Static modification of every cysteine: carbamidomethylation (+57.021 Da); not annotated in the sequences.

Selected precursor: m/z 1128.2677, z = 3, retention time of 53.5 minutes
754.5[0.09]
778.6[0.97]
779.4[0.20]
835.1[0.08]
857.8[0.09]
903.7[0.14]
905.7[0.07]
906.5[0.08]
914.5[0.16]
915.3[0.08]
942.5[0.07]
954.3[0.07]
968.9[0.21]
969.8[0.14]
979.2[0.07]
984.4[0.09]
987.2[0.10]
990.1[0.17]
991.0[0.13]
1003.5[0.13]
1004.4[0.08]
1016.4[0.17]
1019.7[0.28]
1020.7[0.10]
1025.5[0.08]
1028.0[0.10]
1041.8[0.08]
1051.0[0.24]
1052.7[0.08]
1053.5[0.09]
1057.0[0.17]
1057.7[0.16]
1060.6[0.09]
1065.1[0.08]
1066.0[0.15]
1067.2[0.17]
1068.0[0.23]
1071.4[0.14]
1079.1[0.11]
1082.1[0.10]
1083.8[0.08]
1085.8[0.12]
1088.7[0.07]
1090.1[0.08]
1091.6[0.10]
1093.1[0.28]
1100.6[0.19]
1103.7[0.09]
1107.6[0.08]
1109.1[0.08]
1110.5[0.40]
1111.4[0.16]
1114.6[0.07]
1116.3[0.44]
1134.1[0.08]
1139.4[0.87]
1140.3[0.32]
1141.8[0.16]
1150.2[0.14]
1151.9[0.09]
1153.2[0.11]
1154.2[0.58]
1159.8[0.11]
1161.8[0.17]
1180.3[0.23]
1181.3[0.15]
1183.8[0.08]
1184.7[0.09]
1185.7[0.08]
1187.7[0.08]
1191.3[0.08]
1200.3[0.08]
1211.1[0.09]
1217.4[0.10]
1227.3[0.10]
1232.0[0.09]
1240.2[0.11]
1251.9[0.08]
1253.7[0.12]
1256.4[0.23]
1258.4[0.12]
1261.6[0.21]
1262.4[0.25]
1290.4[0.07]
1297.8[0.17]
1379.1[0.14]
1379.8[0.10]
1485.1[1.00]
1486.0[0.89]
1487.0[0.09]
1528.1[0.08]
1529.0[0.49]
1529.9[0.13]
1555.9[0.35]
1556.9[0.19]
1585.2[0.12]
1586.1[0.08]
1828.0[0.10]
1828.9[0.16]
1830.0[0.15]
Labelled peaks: 1555.9 = y14+, 778.6 = y14++, 835.1 = y15++ +I, 968.9 = y18++ +PGI, 1066.0 = y20++ +GH, 1116.3 = y21++ +T, 1151.9 = y22++ +A, 1180.3 = y23++ +G, 1261.6 = y24++ +Y, 1379.1 = y26++ +YA, 1485.1 = y28++ +PD, 1528.1 = y29++ +S, 1585.2 = y30++ +I, 1253.7 = b12+, 1828.0 = b18+, 914.5 = b18++, 1154.2 = b23++, 1211.1 = b24++ +L, 1556.9 = y14+ M+1
Proposed sequence: LTISPDYAYGATGHPGIIPPNATLVFDVELLK, fairly confident, 90%
Mods: none
Monoisotopic mass: 3381.7860 Da
Bond coverage: 14 of 31
Observed mass: 3381.781 Da

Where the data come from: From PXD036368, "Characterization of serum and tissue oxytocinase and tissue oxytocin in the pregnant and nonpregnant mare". Organism(s): Equus caballus. Cleavage enzyme: trypsin. Instrument | Orbitrap Fusion. Expect fragment mass errors of up to 0.5 m/z.